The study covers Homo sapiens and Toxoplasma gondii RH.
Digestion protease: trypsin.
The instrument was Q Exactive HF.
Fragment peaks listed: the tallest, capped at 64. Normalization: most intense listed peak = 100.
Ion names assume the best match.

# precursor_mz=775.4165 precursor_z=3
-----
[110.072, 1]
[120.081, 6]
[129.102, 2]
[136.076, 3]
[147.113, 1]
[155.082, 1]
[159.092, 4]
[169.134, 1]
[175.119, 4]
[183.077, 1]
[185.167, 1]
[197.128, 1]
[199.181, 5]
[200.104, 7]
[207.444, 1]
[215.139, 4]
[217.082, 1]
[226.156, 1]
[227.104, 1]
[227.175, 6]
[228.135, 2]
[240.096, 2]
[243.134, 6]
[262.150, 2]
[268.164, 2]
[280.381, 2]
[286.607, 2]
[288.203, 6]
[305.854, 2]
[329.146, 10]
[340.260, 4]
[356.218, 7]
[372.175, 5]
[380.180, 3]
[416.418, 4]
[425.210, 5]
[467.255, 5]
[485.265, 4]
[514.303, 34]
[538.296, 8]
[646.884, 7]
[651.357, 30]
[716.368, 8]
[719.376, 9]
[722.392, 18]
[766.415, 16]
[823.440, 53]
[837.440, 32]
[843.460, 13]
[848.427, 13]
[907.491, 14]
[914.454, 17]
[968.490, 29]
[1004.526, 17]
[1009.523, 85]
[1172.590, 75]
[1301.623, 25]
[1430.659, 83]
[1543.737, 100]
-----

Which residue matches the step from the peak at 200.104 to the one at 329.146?
Here the gap is 129.042, a match for glutamate (E) with its residue mass of 129.043.

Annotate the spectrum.
- 110.07: imm. H
- 136.08: imm. Y
- 159.09: imm. W
- 175.12: y1+
- 183.08: b2-NH3+
- 199.18: int LL-CO
- 200.10: b2+
- 215.14: int EL-CO
- 227.10: int PE
- 227.18: int LL
- 243.13: int EL
- 288.20: y2+
- 329.15: b3+
- 340.26: int LLL
- 356.22: int ELL
- 372.18: int LEE
- 514.30: y4+
- 651.36: y5+
- 722.39: y6+
- 823.44: y7+
- 1009.52: y8+
- 1172.59: y9+
- 1301.62: y10+
- 1430.66: y11+
- 1543.74: y12+

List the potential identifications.
AQELLLILEEYWTAHPEIR
Reliability: high
Runners-up: none close

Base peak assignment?
Identity of m/z 1543.737: y12+ - the last 12 residues (LEEYWTAHPEIR), charge 1+.